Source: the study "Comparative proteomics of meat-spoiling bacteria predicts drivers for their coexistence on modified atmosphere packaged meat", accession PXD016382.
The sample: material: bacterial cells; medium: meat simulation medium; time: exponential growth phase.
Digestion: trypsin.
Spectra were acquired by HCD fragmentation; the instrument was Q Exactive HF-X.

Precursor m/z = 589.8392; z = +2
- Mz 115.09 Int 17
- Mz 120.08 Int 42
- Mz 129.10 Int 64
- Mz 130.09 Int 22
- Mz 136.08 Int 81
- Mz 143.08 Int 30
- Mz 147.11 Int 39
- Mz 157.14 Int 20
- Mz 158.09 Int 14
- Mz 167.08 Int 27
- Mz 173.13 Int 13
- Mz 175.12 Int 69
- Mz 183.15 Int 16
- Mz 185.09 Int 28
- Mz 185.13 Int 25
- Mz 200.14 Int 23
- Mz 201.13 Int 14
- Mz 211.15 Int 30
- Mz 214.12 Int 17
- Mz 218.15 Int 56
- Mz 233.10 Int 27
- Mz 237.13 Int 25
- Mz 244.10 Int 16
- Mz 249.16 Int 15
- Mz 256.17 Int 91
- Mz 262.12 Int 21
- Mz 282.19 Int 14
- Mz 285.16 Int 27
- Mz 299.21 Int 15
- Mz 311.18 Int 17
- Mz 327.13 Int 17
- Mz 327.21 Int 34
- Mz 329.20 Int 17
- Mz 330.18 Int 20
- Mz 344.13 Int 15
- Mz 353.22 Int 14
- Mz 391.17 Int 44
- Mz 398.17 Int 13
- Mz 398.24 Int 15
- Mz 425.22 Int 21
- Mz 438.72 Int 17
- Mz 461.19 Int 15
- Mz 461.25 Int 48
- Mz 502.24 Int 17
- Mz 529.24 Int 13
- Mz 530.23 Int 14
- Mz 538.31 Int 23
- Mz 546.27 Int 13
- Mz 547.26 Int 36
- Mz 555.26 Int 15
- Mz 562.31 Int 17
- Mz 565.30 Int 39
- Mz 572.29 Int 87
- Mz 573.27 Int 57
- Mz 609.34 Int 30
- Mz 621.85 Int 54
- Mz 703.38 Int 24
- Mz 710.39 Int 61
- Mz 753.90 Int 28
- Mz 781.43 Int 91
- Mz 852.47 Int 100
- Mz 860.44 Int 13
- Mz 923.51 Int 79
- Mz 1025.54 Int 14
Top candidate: AALAAATALSYR (very high, 99%)
Elemental formula: C52H87N15O16
Monoisotopic mass: 1177.6455 Da
Mass error: +15.5 ppm
From protein: DUF3042 family protein (KII88_07185, A0AB35G150)
Organism: Leuconostoc gelidum
Observed mass: 1177.664 Da
Peak labels:
- Mz 115.09 Int 17 a2+
- Mz 120.08 Int 42 n/a
- Mz 129.10 Int 64 n/a
- Mz 130.09 Int 22 n/a
- Mz 136.08 Int 81 imm Y
- Mz 143.08 Int 30 b2+
- Mz 147.11 Int 39 n/a
- Mz 157.14 Int 20 n/a
- Mz 158.09 Int 14 y1-NH3+
- Mz 167.08 Int 27 n/a
- Mz 173.13 Int 13 n/a
- Mz 175.12 Int 69 y1+
- Mz 183.15 Int 16 n/a
- Mz 185.09 Int 28 n/a
- Mz 185.13 Int 25 n/a
- Mz 200.14 Int 23 n/a
- Mz 201.13 Int 14 n/a
- Mz 211.15 Int 30 n/a
- Mz 214.12 Int 17 internal-AAA
- Mz 218.15 Int 56 n/a
- Mz 233.10 Int 27 n/a
- Mz 237.13 Int 25 n/a
- Mz 244.10 Int 16 n/a
- Mz 249.16 Int 15 n/a
- Mz 256.17 Int 91 b3+
- Mz 262.12 Int 21 n/a
- Mz 282.19 Int 14 n/a
- Mz 285.16 Int 27 n/a
- Mz 299.21 Int 15 a4+
- Mz 311.18 Int 17 n/a
- Mz 327.13 Int 17 n/a
- Mz 327.21 Int 34 b4+
- Mz 329.20 Int 17 n/a
- Mz 330.18 Int 20 n/a
- Mz 344.13 Int 15 n/a
- Mz 353.22 Int 14 n/a
- Mz 391.17 Int 44 n/a
- Mz 398.17 Int 13 n/a
- Mz 398.24 Int 15 b5+
- Mz 425.22 Int 21 y3+
- Mz 438.72 Int 17 n/a
- Mz 461.19 Int 15 n/a
- Mz 461.25 Int 48 n/a
- Mz 502.24 Int 17 n/a
- Mz 529.24 Int 13 n/a
- Mz 530.23 Int 14 n/a
- Mz 538.31 Int 23 y4+
- Mz 546.27 Int 13 n/a
- Mz 547.26 Int 36 n/a
- Mz 555.26 Int 15 n/a
- Mz 562.31 Int 17 n/a
- Mz 565.30 Int 39 n/a
- Mz 572.29 Int 87 n/a
- Mz 573.27 Int 57 n/a
- Mz 609.34 Int 30 y5+
- Mz 621.85 Int 54 n/a
- Mz 703.38 Int 24 n/a
- Mz 710.39 Int 61 y6+
- Mz 753.90 Int 28 n/a
- Mz 781.43 Int 91 y7+
- Mz 852.47 Int 100 y8+
- Mz 860.44 Int 13 n/a
- Mz 923.51 Int 79 y9+
- Mz 1025.54 Int 14 n/a